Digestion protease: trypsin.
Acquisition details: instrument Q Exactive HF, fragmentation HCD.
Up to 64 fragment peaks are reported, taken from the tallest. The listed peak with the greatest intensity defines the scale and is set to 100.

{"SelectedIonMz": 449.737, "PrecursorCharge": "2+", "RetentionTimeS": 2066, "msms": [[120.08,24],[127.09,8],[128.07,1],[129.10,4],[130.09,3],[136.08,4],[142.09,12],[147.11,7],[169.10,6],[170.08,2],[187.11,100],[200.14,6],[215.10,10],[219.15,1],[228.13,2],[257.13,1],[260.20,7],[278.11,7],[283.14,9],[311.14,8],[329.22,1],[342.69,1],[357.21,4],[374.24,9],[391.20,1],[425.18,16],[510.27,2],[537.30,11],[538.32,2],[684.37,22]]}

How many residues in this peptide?
7 residues in total.

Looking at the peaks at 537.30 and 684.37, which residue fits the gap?
The gap is 147.07, which matches phenylalanine (F), residue mass 147.07.

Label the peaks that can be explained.
y1+ at 147.11, y2+ at 260.20, y3+ at 374.24, y4+ at 537.30, y5+ at 684.37, y5++ at 342.69, b2+ at 215.10, y1-H2O+ at 129.10, y1-NH3+ at 130.09, y3-NH3+ at 357.21, a2+ at 187.11, int(NI-CO) at 200.14, int(NI) at 228.13, int(YN) at 278.11, int(FY-CO) at 283.14, int(FY) at 311.14, int(YNI) at 391.20, int(FYN) at 425.18, Imm-F at 120.08, Imm-Y at 136.08

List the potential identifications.
DVFYNIK (near certain, 99%)